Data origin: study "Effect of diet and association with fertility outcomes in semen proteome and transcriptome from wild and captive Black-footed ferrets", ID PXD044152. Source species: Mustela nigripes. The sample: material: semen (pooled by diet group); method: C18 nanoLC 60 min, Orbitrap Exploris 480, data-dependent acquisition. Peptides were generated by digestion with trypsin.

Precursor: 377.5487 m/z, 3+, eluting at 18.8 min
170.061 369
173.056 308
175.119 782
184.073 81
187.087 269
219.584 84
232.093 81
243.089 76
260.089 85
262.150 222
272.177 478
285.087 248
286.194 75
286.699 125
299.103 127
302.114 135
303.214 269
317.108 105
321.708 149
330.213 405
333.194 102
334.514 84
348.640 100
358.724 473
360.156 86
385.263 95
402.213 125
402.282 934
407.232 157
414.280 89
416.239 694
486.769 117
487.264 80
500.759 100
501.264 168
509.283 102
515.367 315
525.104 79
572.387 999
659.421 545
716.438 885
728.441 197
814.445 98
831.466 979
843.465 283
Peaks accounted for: y1 (175.119) | y2 (303.214) | y3 (402.282) | y4 (515.367) | y5 (572.387) | y5++ (286.699) | y6 (659.421) | y6++ (330.213) | y7 (716.438) | y7++ (358.724) | y8 (831.466) | y8++ (416.239) | y9++ (509.283) | y8-NH3 (814.445) | y8-H2O++ (407.232) | y9-NH3++ (500.759) | a2 (272.177) | int. DG (173.056) | int. DGS (260.089) | int. WD (302.114) | int. DGSG (317.108)
Likeliest peptide: LWDGSGIVKR, probability 0.99
Order not shown by the fragments: none